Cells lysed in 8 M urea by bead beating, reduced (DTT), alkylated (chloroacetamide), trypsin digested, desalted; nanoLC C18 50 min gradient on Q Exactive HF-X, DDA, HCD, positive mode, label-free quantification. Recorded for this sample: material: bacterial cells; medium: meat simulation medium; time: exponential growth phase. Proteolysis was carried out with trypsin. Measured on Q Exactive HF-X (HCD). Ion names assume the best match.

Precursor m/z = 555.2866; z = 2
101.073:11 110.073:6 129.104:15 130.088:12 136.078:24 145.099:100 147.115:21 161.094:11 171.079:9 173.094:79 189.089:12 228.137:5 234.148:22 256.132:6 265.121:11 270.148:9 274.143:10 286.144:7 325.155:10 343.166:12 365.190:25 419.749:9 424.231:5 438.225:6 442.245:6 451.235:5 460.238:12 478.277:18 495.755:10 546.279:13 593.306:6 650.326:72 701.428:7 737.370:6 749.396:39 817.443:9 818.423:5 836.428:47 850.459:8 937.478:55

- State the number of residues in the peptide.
  The peptide has 11 residues.

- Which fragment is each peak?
  y1 +K 147.115, y2 +S 234.148, y3 +M 365.190, y4 +I 478.277, y5 +D 593.306, y6 +G 650.326, y7 +V 749.396, y8 +S 836.428, y9 +T 937.478, b2 +TA 173.094, b3 +T 274.143, y1-H2O 129.104, y1-NH3 130.088, y8-H2O 818.423, y10-H2O²⁺ 495.755, b3-H2O 256.132, b4-H2O 343.166, a2 145.099, p-H2O²⁺ 546.279, TS-CO internal 161.094, TS-H2O internal 171.079, TS internal 189.089, GDI internal 286.144

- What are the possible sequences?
  TATSVGDIMSK (prob. 99%)

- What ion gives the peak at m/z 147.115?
  Identity of m/z 147.115: y1 - the last residue (K), charge 1+.

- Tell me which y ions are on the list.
  y1, y2, y3, y4, y5, y6, y7, y8 and y9.

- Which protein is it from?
  Quaternary amine transport ATP-binding protein (MX635_04485, A0AAW8RDE6, Carnobacterium divergens), residues 307 to 317; the same sequence is also encoded elsewhere (other genes: 1).

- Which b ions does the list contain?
  b2 and b3.